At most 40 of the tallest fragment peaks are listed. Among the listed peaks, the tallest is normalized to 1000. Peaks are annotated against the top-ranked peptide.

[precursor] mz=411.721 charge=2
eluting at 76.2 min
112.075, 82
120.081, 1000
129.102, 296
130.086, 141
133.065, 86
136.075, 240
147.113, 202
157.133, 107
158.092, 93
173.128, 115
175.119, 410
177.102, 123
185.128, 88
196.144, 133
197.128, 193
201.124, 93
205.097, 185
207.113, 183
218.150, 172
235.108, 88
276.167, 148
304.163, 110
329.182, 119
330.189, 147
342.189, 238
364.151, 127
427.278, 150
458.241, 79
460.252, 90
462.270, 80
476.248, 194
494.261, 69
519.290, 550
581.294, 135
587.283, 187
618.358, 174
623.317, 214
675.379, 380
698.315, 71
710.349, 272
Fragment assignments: immonium F = 120.081, y1-H2O = 129.102, y1 = 147.113, b4 = 476.248, b5-H2O = 587.283, y2 = 218.150, y1-NH3 = 130.086, y5 = 581.294, internal SFE = 364.151, b3 = 329.182, y2-NH3 = 201.124, b4-H2O = 458.241, y4 = 494.261
Call: QLSFEAK
Match confidence: firm, 99%
Chemical formula: C37H59N9O12; Theoretical neutral mass: 821.4283 Da; Matched intensity: 37%; Bonds covered: 5 of 6; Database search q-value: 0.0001; From protein: Cytochrome bc1 complex cytochrome c subunit (qcrC, P9WP35); Position in protein: 222-228; Neutral mass: 821.427 Da
Likely co-fragmented peptide: FGVGSTVR (2+, m/z 411.73): y1 = 175.119, b2 = 205.097, b3 = 304.163, y4 = 462.270, y5 = 519.290, y6 = 618.358, y7 = 675.379

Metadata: The sample originates from Mycobacterium tuberculosis H37Rv. For digestion, trypsin was used. The measurements were made on Orbitrap Eclipse.